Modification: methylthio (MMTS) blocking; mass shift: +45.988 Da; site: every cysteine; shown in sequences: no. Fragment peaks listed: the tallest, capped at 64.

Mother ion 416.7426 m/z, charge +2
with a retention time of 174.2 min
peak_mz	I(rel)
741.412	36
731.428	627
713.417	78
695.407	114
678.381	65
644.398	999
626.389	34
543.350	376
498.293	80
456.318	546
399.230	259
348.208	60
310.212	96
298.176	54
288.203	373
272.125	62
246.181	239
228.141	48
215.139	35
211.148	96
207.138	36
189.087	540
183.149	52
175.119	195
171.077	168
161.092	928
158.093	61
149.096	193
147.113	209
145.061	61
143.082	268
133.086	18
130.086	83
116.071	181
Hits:
* TSTSPIVK 95%
Formula: C36H65N9O13
Calculated mass: 831.4702 Da
Mass error: +0.6 ppm
Backbone bonds with an ion: 6 of 7
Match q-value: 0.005
Observed mass: 831.471 Da
Peak annotations:
130.086: y1-NH3
147.113: y1
161.092: a2
171.077: b2-H2O
189.087: b2
246.181: y2
272.125: b3-H2O
298.176: int. SPI
310.212: int. PIV
456.318: y4
543.350: y5
626.389: y6-H2O
644.398: y6
713.417: y7-H2O
731.428: y7

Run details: Enzymatic digestion was performed using trypsin. The instrument used was LTQ Orbitrap Elite.